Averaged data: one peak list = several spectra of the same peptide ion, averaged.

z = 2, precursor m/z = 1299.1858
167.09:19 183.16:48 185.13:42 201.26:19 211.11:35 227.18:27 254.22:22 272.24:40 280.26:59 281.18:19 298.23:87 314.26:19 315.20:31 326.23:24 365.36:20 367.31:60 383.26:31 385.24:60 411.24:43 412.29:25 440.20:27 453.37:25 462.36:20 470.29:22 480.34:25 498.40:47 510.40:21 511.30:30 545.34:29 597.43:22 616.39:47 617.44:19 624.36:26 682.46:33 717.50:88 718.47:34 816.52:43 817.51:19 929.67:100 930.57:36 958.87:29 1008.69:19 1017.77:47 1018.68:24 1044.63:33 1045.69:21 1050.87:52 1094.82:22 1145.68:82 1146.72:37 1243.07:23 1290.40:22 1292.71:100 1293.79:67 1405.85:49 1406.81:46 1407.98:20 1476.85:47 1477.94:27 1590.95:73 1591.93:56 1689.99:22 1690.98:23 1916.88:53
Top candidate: LPSLSPSPEVNALFTDLVTAC(+57.02)IPR
Match confidence: very high
Mods: carbamidomethylation on C21; Matched intensity: 74%
Fragment annotation: a2 = 183.16 | b2 = 211.11 | y2-H2O = 254.22 | y2 = 272.24 | b3-H2O = 280.26 | b3 = 298.23 | y3-H2O = 367.31 | y3 = 385.24 | b4 = 411.24 | a5 = 470.29 | b5-H2O = 480.34 | b5 = 498.40 | y4 = 545.34 | y5 = 616.39 | y5 13C = 617.44 | b7 = 682.46 | y6 = 717.50 | y6 13C = 718.47 | y7 = 816.52 | y7 13C = 817.51 | y8 = 929.67 | y8 13C = 930.57 | y17++ = 958.87 | y9 = 1044.63 | y9 13C = 1045.69 | y19++ = 1050.87 | y10 = 1145.68 | y10 13C = 1146.72 | y23++ = 1243.07 | p-H2O++ = 1290.40 | y11 = 1292.71 | y11 13C = 1293.79 | y12 = 1405.85 | y12 13C = 1406.81 | y13 = 1476.85 | y13 13C = 1477.94 | y14 = 1590.95 | y14 13C = 1591.93 | y15 = 1689.99 | y15 13C = 1690.98

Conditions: Organism: Zea mays. Note that fragmentation was by HCD. Fragment m/z values are accurate only to about 0.5.